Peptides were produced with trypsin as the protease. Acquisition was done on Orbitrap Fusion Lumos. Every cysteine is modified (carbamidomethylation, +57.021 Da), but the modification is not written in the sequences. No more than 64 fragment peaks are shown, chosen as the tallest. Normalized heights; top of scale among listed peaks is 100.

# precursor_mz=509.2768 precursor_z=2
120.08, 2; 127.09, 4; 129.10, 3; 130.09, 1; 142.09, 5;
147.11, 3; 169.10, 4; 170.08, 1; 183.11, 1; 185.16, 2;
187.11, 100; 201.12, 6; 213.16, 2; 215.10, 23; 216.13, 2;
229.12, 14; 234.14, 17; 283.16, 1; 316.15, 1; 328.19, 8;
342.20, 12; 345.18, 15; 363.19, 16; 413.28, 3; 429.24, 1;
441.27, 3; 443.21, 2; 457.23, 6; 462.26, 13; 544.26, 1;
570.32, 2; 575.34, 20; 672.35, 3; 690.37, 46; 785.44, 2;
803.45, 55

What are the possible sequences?
1. VIDDLDTVK 98%

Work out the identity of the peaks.
y1 147.11
y4 462.26
y5 575.34
y6 690.37
b2 213.16
b3 328.19
b4 443.21
y1-18 129.10
y1-17 130.09
y6-18 672.35
a2 185.16
int(DTV) 316.15
int(LDTV) 429.24
int(IDDL) 457.23